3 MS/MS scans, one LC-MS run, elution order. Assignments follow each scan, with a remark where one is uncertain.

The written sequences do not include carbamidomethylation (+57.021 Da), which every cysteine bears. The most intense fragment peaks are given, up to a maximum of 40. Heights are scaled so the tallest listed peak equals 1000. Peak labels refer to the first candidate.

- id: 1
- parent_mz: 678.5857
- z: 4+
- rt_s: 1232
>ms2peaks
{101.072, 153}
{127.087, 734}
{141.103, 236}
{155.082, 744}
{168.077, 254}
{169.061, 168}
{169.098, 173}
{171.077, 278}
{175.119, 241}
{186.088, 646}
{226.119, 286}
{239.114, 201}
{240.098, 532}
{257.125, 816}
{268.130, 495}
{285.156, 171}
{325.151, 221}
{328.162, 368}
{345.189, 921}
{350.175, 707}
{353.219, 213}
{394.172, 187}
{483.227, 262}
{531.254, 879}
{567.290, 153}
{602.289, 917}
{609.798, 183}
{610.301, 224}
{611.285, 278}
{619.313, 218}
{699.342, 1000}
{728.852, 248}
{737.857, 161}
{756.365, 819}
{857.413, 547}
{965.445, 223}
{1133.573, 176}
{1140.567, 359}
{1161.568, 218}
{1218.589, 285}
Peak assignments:
ion	m/z
a1+	101.072
int. PG-CO	127.087
int. AP-CO	141.103
int. PG	155.082
b2-H2O+	168.077
b2-NH3+	169.061
int. AP	169.098
int. P[+15.9949]G	171.077
y1+	175.119
b2+	186.088
int. GAP	226.119
b3-H2O+	239.114
b3-NH3+	240.098
b3+	257.125
int. GPP[+15.9949]	268.130
int. GPP[+15.9949]G	325.151
y3-NH3+	328.162
y3+	345.189
y7++	350.175
b5-NH3+	394.172
y5+	531.254
y6+	602.289
b14++	611.285
y13++	619.313
y7+	699.342
b17-H2O++	728.852
b17++	737.857
y8+	756.365
y9+	857.413
y12+	1140.567
Sequences that fit:
  QGAPGASGDRGPP[+15.9949]GPVGPP[+15.9949]GLTGPAGEP[+15.9949]GR: 0.30
  QGAP[+15.9949]GASGDRGPPGPVGPP[+15.9949]GLTGPAGEP[+15.9949]GR: 0.05
  another sequence or form: 0.65
The peaks do not settle the modification site.

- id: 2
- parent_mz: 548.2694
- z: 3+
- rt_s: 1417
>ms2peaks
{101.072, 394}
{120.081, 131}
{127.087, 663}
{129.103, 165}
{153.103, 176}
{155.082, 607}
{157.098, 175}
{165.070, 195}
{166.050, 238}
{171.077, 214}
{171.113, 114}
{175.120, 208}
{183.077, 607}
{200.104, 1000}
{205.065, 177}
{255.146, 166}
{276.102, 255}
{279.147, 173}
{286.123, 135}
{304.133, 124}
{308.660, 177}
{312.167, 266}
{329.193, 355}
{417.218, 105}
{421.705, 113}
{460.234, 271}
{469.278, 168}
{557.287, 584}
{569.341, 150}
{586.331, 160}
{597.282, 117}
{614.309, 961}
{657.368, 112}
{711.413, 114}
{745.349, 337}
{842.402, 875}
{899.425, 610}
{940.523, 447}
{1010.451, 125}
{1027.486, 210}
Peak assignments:
ion	m/z
Q immonium	101.072
int. GP-CO	127.087
int. GV-CO	129.103
int. GP	155.082
int. GV	157.098
int. LG	171.113
y1+	175.120
b2-NH3+	183.077
b2+	200.104
y2-NH3+	255.146
int. M[+15.9949]Q	276.102
y5++	279.147
int. GPM	286.123
int. GVM[+15.9949]	304.133
y3-NH3+	312.167
y3+	329.193
int. LGVM[+15.9949]	417.218
y8++	421.705
y4+	460.234
b5+	469.278
y5+	557.287
y6-NH3+	597.282
y6+	614.309
y7+	745.349
y8+	842.402
y9+	899.425
y10-NH3+	1010.451
y10+	1027.486
Sequences that fit:
  AQLGVM[+15.9949]QGPMGPMGPR: 0.99
Elemental formula: C68H115N21O20S3
Cleavages seen: 11 of 15
Protein match: Collagen alpha-1(II) chain (COL2A1, P02458)

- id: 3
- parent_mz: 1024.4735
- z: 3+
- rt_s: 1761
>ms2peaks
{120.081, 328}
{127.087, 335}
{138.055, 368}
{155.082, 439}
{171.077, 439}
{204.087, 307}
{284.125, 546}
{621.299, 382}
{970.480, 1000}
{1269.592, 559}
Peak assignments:
ion	m/z
F immonium	120.081
a2+	127.087
b2+	155.082
int. P[+15.9949]G	171.077
int. GEP	284.125
b8+	621.299
y10+	970.480
y13+	1269.592
Sequences that fit:
  GPP[+15.9949]GPAGAPGPQGFQGNP[+15.9949]GEP[+15.9949]GEPGVSGPM[+15.9949]GPR: 0.15
  GPP[+15.9949]GPAGAP[+15.9949]GPQGFQGNPGEP[+15.9949]GEPGVSGPM[+15.9949]GPR: 0.15
  another sequence or form: 0.70
The peaks do not settle the modification site.

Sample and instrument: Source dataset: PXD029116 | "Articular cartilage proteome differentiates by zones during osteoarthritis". The biological material was derived from Homo sapiens. Sample details: material: articular cartilage; extract: deep zone. Proteolysis was carried out with trypsin. Spectrometer: Q Exactive.